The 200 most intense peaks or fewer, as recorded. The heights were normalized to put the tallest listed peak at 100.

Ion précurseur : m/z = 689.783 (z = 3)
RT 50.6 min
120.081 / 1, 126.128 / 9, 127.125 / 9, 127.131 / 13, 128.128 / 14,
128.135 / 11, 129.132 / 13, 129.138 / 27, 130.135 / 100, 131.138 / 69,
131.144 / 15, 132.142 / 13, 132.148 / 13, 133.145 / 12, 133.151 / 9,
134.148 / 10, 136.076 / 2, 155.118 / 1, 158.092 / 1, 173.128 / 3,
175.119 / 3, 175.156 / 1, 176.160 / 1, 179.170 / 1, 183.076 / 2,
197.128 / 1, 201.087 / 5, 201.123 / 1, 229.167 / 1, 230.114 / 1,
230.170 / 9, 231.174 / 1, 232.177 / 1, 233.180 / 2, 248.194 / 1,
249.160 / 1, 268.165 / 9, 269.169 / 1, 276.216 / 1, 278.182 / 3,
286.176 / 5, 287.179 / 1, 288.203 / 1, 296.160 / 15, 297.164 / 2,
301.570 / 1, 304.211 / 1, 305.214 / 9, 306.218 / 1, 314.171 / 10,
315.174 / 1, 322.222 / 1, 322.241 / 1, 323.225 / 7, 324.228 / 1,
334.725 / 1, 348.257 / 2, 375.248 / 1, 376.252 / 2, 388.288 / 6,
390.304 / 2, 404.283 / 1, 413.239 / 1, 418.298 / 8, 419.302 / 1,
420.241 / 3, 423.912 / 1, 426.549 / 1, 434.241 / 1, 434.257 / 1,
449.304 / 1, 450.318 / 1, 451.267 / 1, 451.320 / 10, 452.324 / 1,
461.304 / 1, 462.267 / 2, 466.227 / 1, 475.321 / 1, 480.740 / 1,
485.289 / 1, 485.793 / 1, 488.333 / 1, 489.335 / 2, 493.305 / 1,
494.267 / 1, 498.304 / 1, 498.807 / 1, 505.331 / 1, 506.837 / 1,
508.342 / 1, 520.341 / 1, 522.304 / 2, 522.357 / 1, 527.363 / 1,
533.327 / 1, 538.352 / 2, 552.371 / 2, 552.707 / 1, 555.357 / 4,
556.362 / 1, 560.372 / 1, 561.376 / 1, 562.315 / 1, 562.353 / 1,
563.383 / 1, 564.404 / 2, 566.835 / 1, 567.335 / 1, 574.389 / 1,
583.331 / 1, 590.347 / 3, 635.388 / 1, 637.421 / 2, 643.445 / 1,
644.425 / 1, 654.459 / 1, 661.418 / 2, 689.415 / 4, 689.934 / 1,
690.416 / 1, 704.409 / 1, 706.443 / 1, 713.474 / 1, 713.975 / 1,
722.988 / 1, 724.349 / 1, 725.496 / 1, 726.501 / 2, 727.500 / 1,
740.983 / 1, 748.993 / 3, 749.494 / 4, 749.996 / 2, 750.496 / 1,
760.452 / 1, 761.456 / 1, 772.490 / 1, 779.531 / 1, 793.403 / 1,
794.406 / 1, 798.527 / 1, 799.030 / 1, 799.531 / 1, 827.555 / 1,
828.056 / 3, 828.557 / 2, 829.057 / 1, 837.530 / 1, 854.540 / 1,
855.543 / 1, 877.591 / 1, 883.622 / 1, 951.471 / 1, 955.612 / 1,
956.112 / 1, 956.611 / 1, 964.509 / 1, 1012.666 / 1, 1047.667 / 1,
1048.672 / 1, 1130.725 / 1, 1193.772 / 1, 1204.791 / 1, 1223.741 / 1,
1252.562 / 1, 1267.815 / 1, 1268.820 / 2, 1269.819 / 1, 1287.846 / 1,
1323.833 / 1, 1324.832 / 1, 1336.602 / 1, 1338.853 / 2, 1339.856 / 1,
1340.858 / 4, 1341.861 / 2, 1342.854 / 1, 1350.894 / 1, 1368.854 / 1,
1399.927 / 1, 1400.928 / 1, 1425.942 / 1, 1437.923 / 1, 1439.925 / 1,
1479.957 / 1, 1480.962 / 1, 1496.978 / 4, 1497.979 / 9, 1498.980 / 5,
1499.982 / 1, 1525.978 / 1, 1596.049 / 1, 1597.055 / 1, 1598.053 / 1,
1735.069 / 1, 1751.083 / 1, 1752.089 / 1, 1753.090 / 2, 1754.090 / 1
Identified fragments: y1 +K[TMTpro] 451.320, y2 +K[TMTpro] 883.622, y3 +E 1012.666, y3++ 506.837, y4++ +K[TMTpro] 722.988, y5++ +L 779.531, y6++ +P 828.056, y7++ +V 877.591, b2 +[Acetyl]-AS 201.087, b3 +I 314.171, b4 +V 413.239, b2-H2O 183.076, b3-H2O 296.160, a3 286.176, internal PLK[TMTpro] 643.445, internal PLK[TMTpro]E 772.490, internal PLK[TMTpro]EK[TMTpro] 1204.791, whole tag 305.214, tag reporter 126.128, tag reporter 127.125, tag reporter 127.131, tag reporter 128.128, tag reporter 128.135, tag reporter 129.132, tag reporter 129.138, tag reporter 130.135, tag reporter 131.138, tag reporter 131.144, tag reporter 132.142, tag reporter 132.148, tag reporter 133.145, tag reporter 133.151, tag reporter 134.148, a3 isotope 287.179, b3-H2O isotope 297.164, whole tag isotope 306.218, b3 isotope 315.174, y1 isotope 452.324, y6++ isotope 828.557, y6++ 2nd isotope 829.057
Rank 1: [Acetyl]-ASIVPLK[TMTpro]EK[TMTpro]K[TMTpro]
P(correct): 0.99
Theoretical neutral mass: 2066.3285 Da
Bond coverage: 8 of 9
Observed mass: 2066.327 Da
Order not shown by the fragments: A1-S2

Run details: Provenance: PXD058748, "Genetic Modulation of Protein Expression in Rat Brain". This sample is of Rattus norvegicus origin. Conditions of this sample: material: whole brain. The peptides come from proteins digested with trypsin. Instrument: Orbitrap Fusion; fragmentation: HCD.